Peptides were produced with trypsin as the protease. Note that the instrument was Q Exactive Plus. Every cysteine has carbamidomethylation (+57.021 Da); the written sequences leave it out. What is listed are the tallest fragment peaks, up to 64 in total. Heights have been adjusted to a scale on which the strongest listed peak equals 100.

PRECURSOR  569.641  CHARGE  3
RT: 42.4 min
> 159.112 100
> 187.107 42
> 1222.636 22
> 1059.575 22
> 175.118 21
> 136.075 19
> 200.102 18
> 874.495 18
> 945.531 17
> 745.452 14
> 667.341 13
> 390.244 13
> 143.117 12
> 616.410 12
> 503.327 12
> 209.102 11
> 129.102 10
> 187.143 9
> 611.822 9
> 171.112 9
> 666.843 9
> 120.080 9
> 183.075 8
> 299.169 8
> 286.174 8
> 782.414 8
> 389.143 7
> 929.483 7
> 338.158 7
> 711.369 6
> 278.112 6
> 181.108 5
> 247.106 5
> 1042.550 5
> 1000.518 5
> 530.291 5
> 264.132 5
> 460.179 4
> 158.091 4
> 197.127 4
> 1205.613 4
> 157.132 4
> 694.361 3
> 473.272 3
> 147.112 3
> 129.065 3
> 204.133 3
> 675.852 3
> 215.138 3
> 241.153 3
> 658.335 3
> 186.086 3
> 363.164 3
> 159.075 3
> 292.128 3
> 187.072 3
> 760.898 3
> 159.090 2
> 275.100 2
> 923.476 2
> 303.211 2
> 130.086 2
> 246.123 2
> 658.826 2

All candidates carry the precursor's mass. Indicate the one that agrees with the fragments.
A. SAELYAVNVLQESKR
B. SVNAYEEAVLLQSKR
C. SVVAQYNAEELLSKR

Option C: SVVAQYNAEELLSKR. Counting the matched b and y ions gives 4 for A, 5 for B and 18 for C.

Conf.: high
Fragment ions: 175.118 -> y1; 303.211 -> y2; 390.244 -> y3; 503.327 -> y4; 616.410 -> y5; 745.452 -> y6; 874.495 -> y7; 945.531 -> y8; 473.272 -> y8^2; 1059.575 -> y9; 530.291 -> y9^2; 1222.636 -> y10; 611.822 -> y10^2; 675.852 -> y11^2; 711.369 -> y12^2; 760.898 -> y13^2; 187.107 -> b2; 286.174 -> b3; 158.091 -> y1-NH3; 1042.550 -> y9-NH3; 1205.613 -> y10-NH3; 666.843 -> y11-H2O^2; 667.341 -> y11-NH3^2; 159.112 -> a2; 143.117 -> int(VA-CO); 171.112 -> int(VA); 186.086 -> int(NA); 200.102 -> int(AQ); 264.132 -> int(QY-CO); 278.112 -> int(YN); 292.128 -> int(QY); 299.169 -> int(VAQ); 363.164 -> int(AQY); 136.075 -> imm Y